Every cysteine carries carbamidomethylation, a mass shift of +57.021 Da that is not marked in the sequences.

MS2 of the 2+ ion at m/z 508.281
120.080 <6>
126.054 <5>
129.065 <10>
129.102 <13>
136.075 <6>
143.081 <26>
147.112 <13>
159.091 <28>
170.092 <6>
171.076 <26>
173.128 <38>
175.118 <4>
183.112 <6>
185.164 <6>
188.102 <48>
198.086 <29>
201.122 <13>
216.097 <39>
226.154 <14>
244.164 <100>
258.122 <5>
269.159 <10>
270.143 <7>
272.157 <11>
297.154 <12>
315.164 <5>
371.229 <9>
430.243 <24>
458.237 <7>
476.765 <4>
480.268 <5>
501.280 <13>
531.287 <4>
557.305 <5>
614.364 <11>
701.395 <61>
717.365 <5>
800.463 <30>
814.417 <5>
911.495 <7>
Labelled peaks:
y1-H2O 129.10
y1 147.11
immonium W 159.09
internal-TV-CO 173.13
internal-TV-H2O 183.11
a2 188.10
b2-H2O 198.09
internal-TV 201.12
b2 216.10
y2-H2O 226.15
y2 244.16
internal-AW 258.12
internal-SLA 272.16
b3-H2O 297.15
b3 315.16
internal-VSLA 371.23
y3 430.24
internal-SLAW 458.24
y4 501.28
y5 614.36
y6 701.40
y7 800.46
Proposed peptide: NTVSLAWPK
How sure: 0.99
Competing matches: n/a
Modifications: none
Molecular formula: C47H74N12O13
Theoretical neutral mass: 1014.5498 Da
Explained intensity: 78%
Backbone bonds with an ion: 7 of 8
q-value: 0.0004
Species: Mus musculus

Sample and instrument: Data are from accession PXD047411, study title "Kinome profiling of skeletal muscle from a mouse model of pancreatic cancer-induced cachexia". Sample origin: Mus musculus. The study examines how pancreatic cancer-induced cachexia changes the active kinome of skeletal muscle. Mice received orthotopic pancreatic cancer cells or a sham surgery. Quadriceps muscle was collected when tumour-bearing mice showed cachexia and was profiled by kinase inhibitor bead enrichment and LC-MS/MS. Recorded for this sample: strain: C57BL/6J; material: quadriceps muscle; extract: multiplexed kinase inhibitor bead enrichment. Proteins were proteolysed with trypsin. MS instrument: Q Exactive HF | fragmentation: HCD.